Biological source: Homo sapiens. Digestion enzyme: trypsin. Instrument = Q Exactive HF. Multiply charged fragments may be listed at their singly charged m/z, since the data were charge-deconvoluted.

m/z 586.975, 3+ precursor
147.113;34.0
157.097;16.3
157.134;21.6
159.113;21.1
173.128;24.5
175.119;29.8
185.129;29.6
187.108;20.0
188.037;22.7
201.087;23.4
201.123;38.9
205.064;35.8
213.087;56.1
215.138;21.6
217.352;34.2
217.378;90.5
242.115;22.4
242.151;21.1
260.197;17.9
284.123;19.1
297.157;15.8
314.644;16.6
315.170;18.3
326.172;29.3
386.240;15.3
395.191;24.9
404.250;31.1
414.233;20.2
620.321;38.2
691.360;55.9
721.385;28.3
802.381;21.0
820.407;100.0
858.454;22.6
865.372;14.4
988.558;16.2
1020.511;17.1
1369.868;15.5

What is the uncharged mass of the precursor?
1757.903 Da, calculated as (m/z − 1.00728) × 3.

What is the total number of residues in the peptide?
A total of 18 residues.

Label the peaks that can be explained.
y8 820.407 | y7 691.360 | y6 620.321 | y1 147.113 | y4 404.250 | int(PDL) 326.172 | b8-H2O 721.385 | a2 159.113 | y8-H2O 802.381 | b5 414.233 | b2 187.108 | int(APD) 284.123 | y2 260.197 | y10 1020.511 | y4-H2O 386.240

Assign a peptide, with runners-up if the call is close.
VSVGAPDLSLEASEGSIK
Estimated confidence: 0.99
Could also be: n/a

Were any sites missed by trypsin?
None present.

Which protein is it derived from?
Neuroblast differentiation-associated protein AHNAK (AHNAK, Q09666), residues 5385 to 5402.